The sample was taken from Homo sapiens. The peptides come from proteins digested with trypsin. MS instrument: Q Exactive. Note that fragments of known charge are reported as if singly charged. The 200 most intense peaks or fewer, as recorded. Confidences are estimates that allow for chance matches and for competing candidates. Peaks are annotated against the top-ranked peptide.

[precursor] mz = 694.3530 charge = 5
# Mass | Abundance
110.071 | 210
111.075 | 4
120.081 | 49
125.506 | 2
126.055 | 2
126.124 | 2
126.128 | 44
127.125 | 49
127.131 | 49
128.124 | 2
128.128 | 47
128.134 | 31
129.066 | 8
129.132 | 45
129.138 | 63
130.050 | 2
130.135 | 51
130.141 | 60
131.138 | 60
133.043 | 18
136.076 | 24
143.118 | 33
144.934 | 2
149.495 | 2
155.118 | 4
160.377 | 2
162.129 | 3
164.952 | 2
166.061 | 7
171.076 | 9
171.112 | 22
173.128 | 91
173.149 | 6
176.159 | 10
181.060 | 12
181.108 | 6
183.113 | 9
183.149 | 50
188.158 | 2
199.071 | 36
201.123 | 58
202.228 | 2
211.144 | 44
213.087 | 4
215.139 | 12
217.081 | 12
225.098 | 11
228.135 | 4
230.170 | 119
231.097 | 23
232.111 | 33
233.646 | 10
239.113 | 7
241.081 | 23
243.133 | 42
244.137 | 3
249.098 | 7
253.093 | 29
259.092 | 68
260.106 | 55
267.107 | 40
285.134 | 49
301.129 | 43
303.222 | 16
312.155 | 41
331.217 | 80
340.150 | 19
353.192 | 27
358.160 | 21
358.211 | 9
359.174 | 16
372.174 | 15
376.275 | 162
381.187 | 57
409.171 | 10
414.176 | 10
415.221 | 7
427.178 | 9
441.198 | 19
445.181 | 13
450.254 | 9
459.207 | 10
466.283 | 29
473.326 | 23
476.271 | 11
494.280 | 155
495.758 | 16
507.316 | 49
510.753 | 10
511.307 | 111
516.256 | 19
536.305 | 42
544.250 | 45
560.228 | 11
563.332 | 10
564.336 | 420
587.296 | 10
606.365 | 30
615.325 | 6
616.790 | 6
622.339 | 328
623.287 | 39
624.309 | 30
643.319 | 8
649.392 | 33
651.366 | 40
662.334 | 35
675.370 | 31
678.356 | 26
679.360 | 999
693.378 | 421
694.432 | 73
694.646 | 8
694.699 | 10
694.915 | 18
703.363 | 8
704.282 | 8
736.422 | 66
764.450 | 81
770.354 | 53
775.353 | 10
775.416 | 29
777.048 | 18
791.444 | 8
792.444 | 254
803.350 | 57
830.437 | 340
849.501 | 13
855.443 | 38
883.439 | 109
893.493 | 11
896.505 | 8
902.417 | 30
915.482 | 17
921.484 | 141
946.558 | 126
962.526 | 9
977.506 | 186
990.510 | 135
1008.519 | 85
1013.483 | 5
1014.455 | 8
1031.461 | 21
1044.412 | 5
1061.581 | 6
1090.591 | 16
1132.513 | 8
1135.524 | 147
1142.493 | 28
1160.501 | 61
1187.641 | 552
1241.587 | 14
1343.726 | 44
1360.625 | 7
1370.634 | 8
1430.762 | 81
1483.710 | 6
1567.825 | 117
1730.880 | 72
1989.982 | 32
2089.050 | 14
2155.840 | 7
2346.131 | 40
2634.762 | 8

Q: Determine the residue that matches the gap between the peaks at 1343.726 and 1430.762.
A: The gap comes to 87.036. The residue that fits is serine (S), residue mass 87.032.

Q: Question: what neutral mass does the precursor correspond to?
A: Mass (neutral) 3466.729 Da, computed as (m/z − 1.00728) × 5.

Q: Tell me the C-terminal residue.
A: Lysine (K).

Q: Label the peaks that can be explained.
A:
376.275	y_1
507.316	y_2
564.336	y_3
830.437	y_5
977.506	y_6
1090.591	y_7
1187.641	y_8
1343.726	y_10
1430.762	y_11
1567.825	y_12
1730.880	y_13
915.482	y_14++
1989.982	y_15
2089.050	y_16
331.217	b_1
494.280	b_2
622.339	b_3
679.360	b_4
792.444	b_5
921.484	b_6
1008.519	b_7
675.370	y_4-H2O
476.271	b_2-H2O
662.334	b_4-NH3
775.416	b_5-NH3
990.510	b_7-H2O
303.222	a_1
466.283	a_2
651.366	a_4
764.450	a_5
893.493	a_6
143.118	internal-GL-CO
171.112	internal-GL
173.128	internal-SL-CO
183.113	internal-SL-H2O
183.149	internal-PI-CO
199.071	internal-ES-H2O
201.123	internal-SL
211.144	internal-PI
215.139	internal-LE-CO
217.081	internal-ES
225.098	internal-HS
231.097	internal-EE-CO
232.111	internal-VC[Carbamidomethyl]-CO
239.113	internal-HE-CO
241.081	internal-EE-H2O
243.133	internal-LE
249.098	internal-HE-H2O
259.092	internal-EE
260.106	internal-VC[Carbamidomethyl]
267.107	internal-HE
285.134	internal-FH
301.129	internal-YH
340.150	internal-EEV-H2O
358.160	internal-EEV
358.211	internal-PIF
359.174	internal-VC[Carbamidomethyl]V
372.174	internal-LEE
381.187	internal-HSGV
414.176	internal-FHE
445.181	internal-YHSG
459.207	internal-ESLE
560.228	internal-C[Carbamidomethyl]VYH
624.309	internal-PIFHE
110.071	immonium H
120.081	immonium F
133.043	immonium C(cam)
136.076	immonium Y
230.170	tag ion
126.124	reporter
126.128	reporter
127.125	reporter
127.131	reporter
128.124	reporter
128.128	reporter
128.134	reporter
129.132	reporter
129.138	reporter
130.135	reporter
130.141	reporter
131.138	reporter
111.075	immonium H 13C
244.137	internal-LE 13C

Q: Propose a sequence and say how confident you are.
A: [TMT6plex]-TYQGLESLEEVC[Carbamidomethyl]VYHSGVPIFHEGMK[TMT6plex] [very high]

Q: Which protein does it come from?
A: Cysteine and histidine-rich domain-containing protein 1 (CHORDC1, Q9UHD1), residues 165 to 190.